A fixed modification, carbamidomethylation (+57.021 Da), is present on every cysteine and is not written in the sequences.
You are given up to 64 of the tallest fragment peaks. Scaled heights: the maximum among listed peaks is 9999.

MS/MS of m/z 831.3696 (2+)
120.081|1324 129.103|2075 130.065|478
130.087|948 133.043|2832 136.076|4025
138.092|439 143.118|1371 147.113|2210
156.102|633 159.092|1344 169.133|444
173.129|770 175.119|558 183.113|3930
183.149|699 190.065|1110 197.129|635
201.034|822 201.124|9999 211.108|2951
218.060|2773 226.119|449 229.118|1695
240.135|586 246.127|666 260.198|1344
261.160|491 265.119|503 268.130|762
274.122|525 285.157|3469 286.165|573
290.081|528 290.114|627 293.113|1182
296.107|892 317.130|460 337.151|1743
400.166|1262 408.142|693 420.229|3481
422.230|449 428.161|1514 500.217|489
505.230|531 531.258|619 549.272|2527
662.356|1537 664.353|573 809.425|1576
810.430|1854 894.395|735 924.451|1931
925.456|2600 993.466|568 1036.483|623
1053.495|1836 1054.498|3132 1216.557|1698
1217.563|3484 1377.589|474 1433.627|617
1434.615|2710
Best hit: EVGCYEDFLECLK
How sure: 99%
Modifications: only the fixed ones
Chemical formula: C72H108N16O25S2
Backbone bonds with an ion: 10 of 12
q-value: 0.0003
Observed mass: 1660.725 Da
Order not fixed by the main ion series: E1-V2, G3-C4
Assignments:
120.081  immonium F
129.103  y1-H2O
130.087  y1-NH3
133.043  immonium C(cam)
136.076  immonium Y
147.113  y1
190.065  int. GC-CO
201.124  a2
211.108  b2-H2O
218.060  int. GC
229.118  b2
246.127  int. CL-CO
260.198  y2
261.160  int. FL
265.119  int. YE-CO
268.130  b3-H2O
274.122  int. CL
290.081  int. EC
293.113  int. YE
317.130  int. VGC
408.142  int. YED
420.229  y3
428.161  b4-H2O
505.230  int. EDFL
531.258  y4-H2O
549.272  y4
662.356  y5
809.425  y6
924.451  y7
1053.495  y8
1216.557  y9

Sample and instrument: Digested with trypsin. Instrument for these spectra: Q Exactive HF.